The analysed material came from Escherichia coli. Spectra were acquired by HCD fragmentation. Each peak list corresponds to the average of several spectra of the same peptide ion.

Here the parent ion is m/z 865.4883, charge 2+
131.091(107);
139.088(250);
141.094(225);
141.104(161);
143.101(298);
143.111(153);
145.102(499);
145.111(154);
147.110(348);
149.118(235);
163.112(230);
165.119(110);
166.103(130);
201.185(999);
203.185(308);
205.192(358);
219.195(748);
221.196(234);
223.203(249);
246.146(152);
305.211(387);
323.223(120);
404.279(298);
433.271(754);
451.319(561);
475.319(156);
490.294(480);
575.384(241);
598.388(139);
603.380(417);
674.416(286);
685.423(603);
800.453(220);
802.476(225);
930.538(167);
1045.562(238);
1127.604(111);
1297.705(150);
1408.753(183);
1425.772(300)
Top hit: (itraq8)-QGIAQQN(deam)SFK(itraq8) [99%]
Modifications: an iTRAQ 8-plex tag on the N-terminus, deamidation on N7 and an iTRAQ 8-plex tag on K10 | Molecular formula: C62[13C]14H124N20[15N]2O23 | Calculated mass: 1728.9620 Da | Explained intensity: 42% | Residues whose order the peaks leave open: none
Marked peaks: 305.211: intact tag | 433.271: b1 | 451.319: y1 | 490.294: b2 | 575.384: a3 | 598.388: y2 | 603.380: b3 | 674.416: b4 | 685.423: y3 | 800.453: y4 | 802.476: b5 | 930.538: b6 | 1045.562: b7 | 1127.604: y7 | 1297.705: y9